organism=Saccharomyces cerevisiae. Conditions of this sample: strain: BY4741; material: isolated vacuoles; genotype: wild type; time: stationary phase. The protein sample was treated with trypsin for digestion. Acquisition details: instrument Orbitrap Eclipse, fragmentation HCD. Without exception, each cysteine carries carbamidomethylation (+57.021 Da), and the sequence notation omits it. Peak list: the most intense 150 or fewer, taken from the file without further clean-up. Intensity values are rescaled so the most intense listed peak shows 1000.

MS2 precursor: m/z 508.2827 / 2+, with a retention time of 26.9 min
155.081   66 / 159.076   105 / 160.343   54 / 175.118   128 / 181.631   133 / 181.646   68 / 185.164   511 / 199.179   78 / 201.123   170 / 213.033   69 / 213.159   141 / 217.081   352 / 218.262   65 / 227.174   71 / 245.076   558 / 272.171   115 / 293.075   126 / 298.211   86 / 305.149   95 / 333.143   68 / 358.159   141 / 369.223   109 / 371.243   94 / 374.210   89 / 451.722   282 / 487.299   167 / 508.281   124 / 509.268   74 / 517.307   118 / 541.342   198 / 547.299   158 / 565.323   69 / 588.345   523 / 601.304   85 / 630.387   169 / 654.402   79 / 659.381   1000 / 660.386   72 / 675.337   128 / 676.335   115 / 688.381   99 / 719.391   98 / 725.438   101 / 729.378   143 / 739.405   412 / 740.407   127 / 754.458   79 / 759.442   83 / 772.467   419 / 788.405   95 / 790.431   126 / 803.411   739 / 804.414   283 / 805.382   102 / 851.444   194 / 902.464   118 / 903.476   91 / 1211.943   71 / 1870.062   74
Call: IVDM[+15.9949]GLVPR (confidence 99%)
Formula: C44H78N12O13S | Precursor mass error: -2.3 ppm | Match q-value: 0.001 | Protein match: GPI transamidase component GAA1 (GAA1, P39012) | Position in protein: 11-19 | Precursor neutral mass: 1014.551 Da | Order not fixed by the main ion series: G5-L6
Assignments:
ion	m/z
y1	175.118
a2	185.164
b2	213.159
y2	272.171
y3	371.243
precursor(2+)	508.281
y5	541.342
y6	688.381
y7-CH4SO	739.405
y7-CH4SO isotope	740.407
y7	803.411
y7 isotope	804.414
y8	902.464
Likely co-fragmented peptide: DELATLQAR, charge 2, m/z 508.77; its peaks: b2 245.076, b3 358.159, y3 374.210, y4 487.299, y5 588.345, y6 659.381, y7 772.467